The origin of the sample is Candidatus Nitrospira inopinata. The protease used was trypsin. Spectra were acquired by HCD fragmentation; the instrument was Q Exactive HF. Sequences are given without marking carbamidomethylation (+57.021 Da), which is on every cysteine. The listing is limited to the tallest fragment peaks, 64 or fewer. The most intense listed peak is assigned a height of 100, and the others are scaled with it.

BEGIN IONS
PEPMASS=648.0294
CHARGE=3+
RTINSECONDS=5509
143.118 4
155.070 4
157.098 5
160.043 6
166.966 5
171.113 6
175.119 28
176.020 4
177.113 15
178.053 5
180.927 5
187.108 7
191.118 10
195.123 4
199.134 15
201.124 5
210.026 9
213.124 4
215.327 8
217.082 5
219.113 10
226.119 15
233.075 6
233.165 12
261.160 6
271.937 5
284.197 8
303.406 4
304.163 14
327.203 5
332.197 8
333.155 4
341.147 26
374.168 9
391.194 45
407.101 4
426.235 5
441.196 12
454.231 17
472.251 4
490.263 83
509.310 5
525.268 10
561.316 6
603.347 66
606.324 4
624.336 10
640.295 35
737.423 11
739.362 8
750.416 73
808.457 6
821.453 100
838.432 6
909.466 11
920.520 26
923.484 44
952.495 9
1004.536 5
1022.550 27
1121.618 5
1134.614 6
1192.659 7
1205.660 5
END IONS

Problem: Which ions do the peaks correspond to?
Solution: [(175.119, "y1 +R"), (304.163, "y2 +E"), (391.194, "y3 +S"), (490.263, "y4 +V"), (603.347, "y5 +L"), (750.416, "y6 +F"), (821.453, "y7 +A"), (920.520, "y8 +V"), (1134.614, "y10 +DV"), (1205.660, "y11 +A"), (171.113, "b2 +LG"), (284.197, "b3 +L"), (509.310, "b5 +PQ"), (624.336, "b6 +D"), (737.423, "b7 +I"), (808.457, "b8 +A"), (923.484, "b9 +D"), (1022.550, "b10 +V"), (1121.618, "b11 +V"), (1192.659, "b12 +A"), (374.168, "y3-NH3"), (472.251, "y4-H2O"), (606.324, "b6-H2O"), (1004.536, "b10-H2O"), (143.118, "a2"), (187.108, "internal VS"), (191.118, "internal AF-CO"), (217.082, "internal SE"), (219.113, "internal AF"), (226.119, "internal PQ"), (233.165, "internal FL-CO"), (261.160, "internal FL"), (332.197, "internal AFL"), (341.147, "internal PQD"), (454.231, "internal LPQD"), (525.268, "internal PQDIA"), (640.295, "internal PQDIAD")]

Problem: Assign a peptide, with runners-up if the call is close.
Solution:
- LGLPQDIADVVAFLVSER - 99%

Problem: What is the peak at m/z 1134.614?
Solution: The ion at m/z 1134.614 is y10, corresponding to the last 10 residues (DVVAFLVSER), charge 1+.